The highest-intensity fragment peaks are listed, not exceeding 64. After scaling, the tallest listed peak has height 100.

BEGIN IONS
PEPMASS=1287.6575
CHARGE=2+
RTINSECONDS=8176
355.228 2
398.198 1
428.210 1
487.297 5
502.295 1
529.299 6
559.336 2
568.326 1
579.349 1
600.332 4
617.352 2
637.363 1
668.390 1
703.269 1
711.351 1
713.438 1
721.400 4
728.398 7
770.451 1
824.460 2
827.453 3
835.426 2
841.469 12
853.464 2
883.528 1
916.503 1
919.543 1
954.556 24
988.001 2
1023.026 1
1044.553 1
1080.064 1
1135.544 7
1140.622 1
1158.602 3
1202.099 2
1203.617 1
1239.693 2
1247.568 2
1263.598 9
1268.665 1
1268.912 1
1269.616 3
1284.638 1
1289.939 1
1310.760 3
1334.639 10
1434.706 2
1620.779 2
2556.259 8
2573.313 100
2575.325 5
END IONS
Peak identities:
2573.313: p
954.556: b10
841.469: b9
1334.639: y13
1263.598: y12
728.398: b8
1135.544: y11
529.299: b6
487.297: y5
600.332: b7
721.400: y7
1158.602: y23++
835.426: y8
1202.099: y24++
1239.693: b13
824.460: b9-NH3
398.198: b5-H2O
1023.026: y20++
428.210: int. EVAQ
1140.622: b12
Best match: AVSSAIAQLLGEVAQGNENYAGIAAR as its M+1 isotope [85%]
Modifications: none
Chemical formula: C110H181N33O38
Monoisotopic mass: 2572.3245 Da
Explained intensity: 77%
Protein match: Talin-1 (TLN1, Q9Y490)
Position in protein: 1097-1122
Precursor neutral mass: 2573.300 Da (M+1 peak)
Order taken from the database: A1-V2, S4-I6, G11-E12, G16-E18, Y20-A21, G22-R26

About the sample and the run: The sample is from Homo sapiens. The sample: material: esophageal biopsy. Digestion was done with trypsin. The measurements were made on timsTOF Pro 2.